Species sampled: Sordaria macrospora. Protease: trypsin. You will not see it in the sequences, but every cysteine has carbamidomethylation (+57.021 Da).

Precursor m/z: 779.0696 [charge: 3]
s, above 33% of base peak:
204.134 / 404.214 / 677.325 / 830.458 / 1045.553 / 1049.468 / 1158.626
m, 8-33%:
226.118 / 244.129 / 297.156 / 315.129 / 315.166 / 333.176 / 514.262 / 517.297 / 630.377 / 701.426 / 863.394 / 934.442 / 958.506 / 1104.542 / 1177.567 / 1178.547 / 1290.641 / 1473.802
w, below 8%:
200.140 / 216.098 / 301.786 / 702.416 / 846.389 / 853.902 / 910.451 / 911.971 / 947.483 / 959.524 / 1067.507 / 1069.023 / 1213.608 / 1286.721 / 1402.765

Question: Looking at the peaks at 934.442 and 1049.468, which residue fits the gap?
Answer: The difference is 115.026, which corresponds to aspartate (D), residue mass 115.027.

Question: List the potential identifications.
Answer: KANEAYWADKISQEALLAEGK
P(correct): 99%

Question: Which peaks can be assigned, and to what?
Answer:
ion	m/z
y10	1045.553
b9	1049.468
y2	204.134
y4	404.214
y11	1158.626
y8	830.458
b6	677.325
b8	934.442
b7	863.394
y5	517.297
y3-H2O	315.166
b11	1290.641
y7	701.426
DK internal	244.129
y6	630.377
b3-NH3	297.156
b5	514.262
y3	333.176
b10	1177.567
ANE internal	315.129
SQ internal	216.098
y12	1286.721
b2	200.140

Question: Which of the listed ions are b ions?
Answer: b2, b5, b6, b7, b8, b9, b10 and b11.

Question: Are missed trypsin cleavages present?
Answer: Missed cleavage count: 2; located after K1 and K10.

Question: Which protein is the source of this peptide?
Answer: 5-methyltetrahydropteroyltriglutamate--homocysteine S-methyltransferase (SMACR_05345, A0A8S8ZWH3), residues 20 to 40.

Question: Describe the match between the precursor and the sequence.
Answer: The mass error is +0.6 ppm, as the calculated m/z is 779.0691.